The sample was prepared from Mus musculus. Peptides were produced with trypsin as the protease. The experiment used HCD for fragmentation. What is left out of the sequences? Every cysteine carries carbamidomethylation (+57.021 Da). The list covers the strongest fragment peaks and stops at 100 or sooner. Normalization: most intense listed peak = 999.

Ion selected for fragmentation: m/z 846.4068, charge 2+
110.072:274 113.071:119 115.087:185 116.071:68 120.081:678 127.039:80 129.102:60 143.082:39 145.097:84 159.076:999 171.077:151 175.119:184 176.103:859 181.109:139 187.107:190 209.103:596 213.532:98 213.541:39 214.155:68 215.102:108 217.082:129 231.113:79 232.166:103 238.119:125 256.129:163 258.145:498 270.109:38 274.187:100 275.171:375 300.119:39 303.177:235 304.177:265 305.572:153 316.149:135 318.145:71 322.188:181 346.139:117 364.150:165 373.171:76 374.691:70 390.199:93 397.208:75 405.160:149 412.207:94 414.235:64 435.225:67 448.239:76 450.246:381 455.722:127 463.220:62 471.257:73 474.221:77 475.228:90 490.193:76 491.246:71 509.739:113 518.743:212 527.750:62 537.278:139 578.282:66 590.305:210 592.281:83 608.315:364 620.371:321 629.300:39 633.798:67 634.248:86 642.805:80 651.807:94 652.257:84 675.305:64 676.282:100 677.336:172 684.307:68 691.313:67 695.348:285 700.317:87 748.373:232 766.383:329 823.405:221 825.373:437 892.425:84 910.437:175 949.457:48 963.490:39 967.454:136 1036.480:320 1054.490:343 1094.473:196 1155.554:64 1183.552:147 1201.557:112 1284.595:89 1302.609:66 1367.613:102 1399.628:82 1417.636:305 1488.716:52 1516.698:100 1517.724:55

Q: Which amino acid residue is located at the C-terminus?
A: R = arginine.

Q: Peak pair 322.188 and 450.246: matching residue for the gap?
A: Gap of 128.058 observed, consistent with residue mass 128.059 for glutamine (Q).

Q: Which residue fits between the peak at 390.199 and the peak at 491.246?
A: Gap: 101.047 | Match: threonine (T) | Residue mass: 101.048

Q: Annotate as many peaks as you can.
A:
y_1 +R[+0.9840] 176.103
y_2 +V 275.171
y_3 +D 390.199
y_4 +T 491.246
b_2 +HA 209.103
b_3 +L 322.188
b_4 +Q 450.246
b_5 +S 537.278
b_6 +A 608.315
b_7 +S 695.348
b_8 +A 766.383
b_9 +G 823.405
b_9²⁺ 412.207
b_10 +S 910.437
b_10²⁺ 455.722
b_11 +G 967.454
b_12 +S 1054.490
b_12²⁺ 527.750
b_13 +F 1201.557
b_14 +T 1302.609
b_14²⁺ 651.807
b_15 +D 1417.636
b_16 +V 1516.698
y_1-NH3 159.076
y_2-NH3 258.145
y_3-NH3 373.171
y_4-NH3 474.221
b_3-H2O 304.177
b_6-H2O 590.305
b_7-H2O 677.336
b_8-H2O 748.373
b_8-H2O²⁺ 374.691
b_10-H2O 892.425
b_11-H2O 949.457
b_11-H2O²⁺ 475.228
b_12-H2O 1036.480
b_12-H2O²⁺ 518.743
b_13-H2O 1183.552
b_13-H2O²⁺ 592.281
b_14-H2O 1284.595
b_14-H2O²⁺ 642.805
b_15-H2O 1399.628
b_15-H2O²⁺ 700.317
a_2 181.109
a_16 1488.716
int(DV-CO) 187.107
int(DV) 215.102
int(TD) 217.082
int(TDV) 316.149
int(FTD-H2O) 346.139
int(FTD) 364.150
int(FTDV) 463.220
imm(H) 110.072
imm(F) 120.081
b_16 iso1 1517.724

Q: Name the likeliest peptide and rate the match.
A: HALQSASAGSGSFTDVR[+0.9840]
Est. probability: 90%
Could also be: none

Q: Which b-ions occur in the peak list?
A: b2, b3, b4, b5, b6, b7, b8, b9, b10, b11, b12, b13, b14, b15 and b16.

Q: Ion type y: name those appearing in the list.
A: y1, y2, y3 and y4.